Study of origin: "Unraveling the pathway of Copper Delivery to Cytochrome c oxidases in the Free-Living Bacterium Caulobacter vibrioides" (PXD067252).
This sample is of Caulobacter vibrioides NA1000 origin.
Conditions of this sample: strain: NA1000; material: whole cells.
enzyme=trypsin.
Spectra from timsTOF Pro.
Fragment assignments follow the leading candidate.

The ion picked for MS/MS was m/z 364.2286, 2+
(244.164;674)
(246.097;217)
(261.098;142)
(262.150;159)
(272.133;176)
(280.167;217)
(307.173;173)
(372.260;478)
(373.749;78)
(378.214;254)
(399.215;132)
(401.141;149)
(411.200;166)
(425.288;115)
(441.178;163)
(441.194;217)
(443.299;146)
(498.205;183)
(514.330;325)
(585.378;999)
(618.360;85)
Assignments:
- 244.164: y2
- 372.260: y3
- 443.299: y4
- 514.330: y5
- 585.378: y6
- 425.288: y4-H2O
Match: AAAAAKPK
Reliability: very high
PTMs: none | Formula: C32H58N10O9 | Calculated mass: 726.4388 Da | Precursor mass error: +5.2 ppm | Intensity explained: 52% | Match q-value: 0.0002 | Protein: Esterase lipase family protein FzeB (fzeB, A0A0H3CDE1) | Stretches of unproven order: P7-K8